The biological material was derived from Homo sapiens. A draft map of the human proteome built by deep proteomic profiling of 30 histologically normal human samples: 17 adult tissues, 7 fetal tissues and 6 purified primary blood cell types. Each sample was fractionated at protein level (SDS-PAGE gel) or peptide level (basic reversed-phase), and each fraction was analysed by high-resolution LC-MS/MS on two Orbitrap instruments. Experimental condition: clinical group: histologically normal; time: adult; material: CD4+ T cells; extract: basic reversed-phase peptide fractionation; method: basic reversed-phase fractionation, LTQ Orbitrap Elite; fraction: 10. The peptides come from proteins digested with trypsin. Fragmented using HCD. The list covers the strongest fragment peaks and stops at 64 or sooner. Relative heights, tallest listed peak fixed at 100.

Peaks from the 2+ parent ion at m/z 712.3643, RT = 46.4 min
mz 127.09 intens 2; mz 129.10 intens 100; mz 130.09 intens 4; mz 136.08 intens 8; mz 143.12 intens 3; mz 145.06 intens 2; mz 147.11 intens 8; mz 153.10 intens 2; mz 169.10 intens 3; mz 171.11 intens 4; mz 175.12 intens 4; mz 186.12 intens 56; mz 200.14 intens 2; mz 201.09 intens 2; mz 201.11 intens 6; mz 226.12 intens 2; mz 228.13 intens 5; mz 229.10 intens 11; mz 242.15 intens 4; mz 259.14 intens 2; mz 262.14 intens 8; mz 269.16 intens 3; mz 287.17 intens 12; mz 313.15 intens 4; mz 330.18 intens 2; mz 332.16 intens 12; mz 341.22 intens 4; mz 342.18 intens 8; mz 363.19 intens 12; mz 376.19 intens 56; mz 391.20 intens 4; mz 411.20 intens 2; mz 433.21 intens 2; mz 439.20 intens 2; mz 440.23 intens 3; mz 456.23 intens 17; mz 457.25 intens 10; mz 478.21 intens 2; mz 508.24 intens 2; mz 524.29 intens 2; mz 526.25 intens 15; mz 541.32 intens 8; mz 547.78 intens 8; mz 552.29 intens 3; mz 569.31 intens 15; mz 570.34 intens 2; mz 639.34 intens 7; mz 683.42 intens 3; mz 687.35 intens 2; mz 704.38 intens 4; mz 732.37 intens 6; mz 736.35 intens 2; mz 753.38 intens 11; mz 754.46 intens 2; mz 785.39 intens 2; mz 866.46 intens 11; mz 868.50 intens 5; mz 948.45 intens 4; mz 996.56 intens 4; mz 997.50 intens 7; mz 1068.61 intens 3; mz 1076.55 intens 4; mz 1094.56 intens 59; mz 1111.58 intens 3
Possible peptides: {"[+43.0058]-TGKPMINLYTDK": "99%"}
Formula: C62H102N16O20S
Precursor mass error: -2.6 ppm
Explained intensity: 56%
Bonds covered: 10 of 11
Protein: TATA-binding protein-associated factor 2N (TAF15, Q92804)
Protein positions: 266-277
Protein's organism: Homo sapiens
Precursor neutral mass: 1422.714 Da
Order not shown by the fragments: G2-K3
Assigned peaks: y1-H2O 129.10, y1-NH3 130.09, immonium Y 136.08, b1 145.06, y1 147.11, y2 262.14, b3-NH3 313.15, b3 330.18, int INL 341.22, int PMI 342.18, y3 363.19, int NLY 391.20, int PMIN 456.23, y4-H2O 508.24, y4 526.25, y9²⁺ 547.78, int PMINL 569.31, y5 639.34, int PMINLY 732.37, y6-NH3 736.35, y6 753.38, b7 785.39, y7 866.46, y8 997.50, y9-H2O 1076.55, y9 1094.56